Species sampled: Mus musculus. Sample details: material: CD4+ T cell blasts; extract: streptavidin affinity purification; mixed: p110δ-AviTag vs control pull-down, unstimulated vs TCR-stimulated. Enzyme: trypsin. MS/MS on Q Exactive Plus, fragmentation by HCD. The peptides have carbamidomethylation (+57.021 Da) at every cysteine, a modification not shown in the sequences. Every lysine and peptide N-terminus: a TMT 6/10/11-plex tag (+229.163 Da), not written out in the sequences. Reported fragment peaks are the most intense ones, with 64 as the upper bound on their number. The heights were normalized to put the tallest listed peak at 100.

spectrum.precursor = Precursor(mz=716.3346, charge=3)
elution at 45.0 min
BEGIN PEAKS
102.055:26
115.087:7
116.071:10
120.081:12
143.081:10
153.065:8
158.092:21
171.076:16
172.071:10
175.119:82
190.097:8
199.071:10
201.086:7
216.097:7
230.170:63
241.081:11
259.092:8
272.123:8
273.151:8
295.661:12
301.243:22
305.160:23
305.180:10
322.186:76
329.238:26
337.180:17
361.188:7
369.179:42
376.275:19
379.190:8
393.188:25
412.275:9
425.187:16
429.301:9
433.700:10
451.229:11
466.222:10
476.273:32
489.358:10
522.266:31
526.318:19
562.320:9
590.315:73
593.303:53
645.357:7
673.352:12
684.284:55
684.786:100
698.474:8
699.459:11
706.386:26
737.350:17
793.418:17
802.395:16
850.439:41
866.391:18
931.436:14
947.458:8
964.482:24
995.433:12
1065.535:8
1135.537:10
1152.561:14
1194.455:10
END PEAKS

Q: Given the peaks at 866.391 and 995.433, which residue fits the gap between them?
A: The spacing of 129.042 matches glutamate (E), whose residue mass is 129.043.

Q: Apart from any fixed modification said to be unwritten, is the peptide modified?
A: Yes. Modification(s): oxidation on M2 and oxidation on M4.

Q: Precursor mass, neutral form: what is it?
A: 2145.982 Da [(m/z − 1.00728) × 3].

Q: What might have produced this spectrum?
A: VM(ox)NM(ox)EESTNGSLAAEFR, probability 99%

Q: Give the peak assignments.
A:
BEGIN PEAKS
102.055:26 Imm-E
115.087:7 internal AA-CO
116.071:10 ?
120.081:12 Imm-F
143.081:10 internal AA
153.065:8 ?
158.092:21 y1-NH3
171.076:16 ?
172.071:10 internal NG
175.119:82 y1
190.097:8 ?
199.071:10 ?
201.086:7 internal AE
216.097:7 internal TN
230.170:63 whole tag
241.081:11 internal EE-H2O
259.092:8 internal EE
272.123:8 internal AAE
273.151:8 ?
295.661:12 ?
301.243:22 a1
305.160:23 y2-NH3
305.180:10 ?
322.186:76 y2
329.238:26 b1
337.180:17 ?
361.188:7 ?
369.179:42 ?
376.275:19 ?
379.190:8 ?
393.188:25 ?
412.275:9 b2-CH4SO
425.187:16 ?
429.301:9 ?
433.700:10 ?
451.229:11 y3
466.222:10 ?
476.273:32 b2
489.358:10 ?
522.266:31 y4
526.318:19 b3-CH4SO
562.320:9 a3
590.315:73 b3
593.303:53 y5
645.357:7 ?
673.352:12 b4-CH4SO
684.284:55 ?
684.786:100 ?
698.474:8 ?
699.459:11 ?
706.386:26 y6
737.350:17 b4
793.418:17 y7
802.395:16 b5-CH4SO
850.439:41 y8
866.391:18 b5
931.436:14 b6-CH4SO
947.458:8 y9-NH3
964.482:24 y9
995.433:12 b6
1065.535:8 y10
1135.537:10 y11-NH3
1152.561:14 y11
1194.455:10 ?
END PEAKS

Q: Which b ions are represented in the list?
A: b1, b2, b3, b4, b5 and b6.

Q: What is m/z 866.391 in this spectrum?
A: It is b5 at m/z 866.391: the first 5 residues (VMNME), charge 1+.

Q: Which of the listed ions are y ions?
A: y1, y2, y3, y4, y5, y6, y7, y8, y9, y10 and y11.

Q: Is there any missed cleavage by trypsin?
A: No missed sites.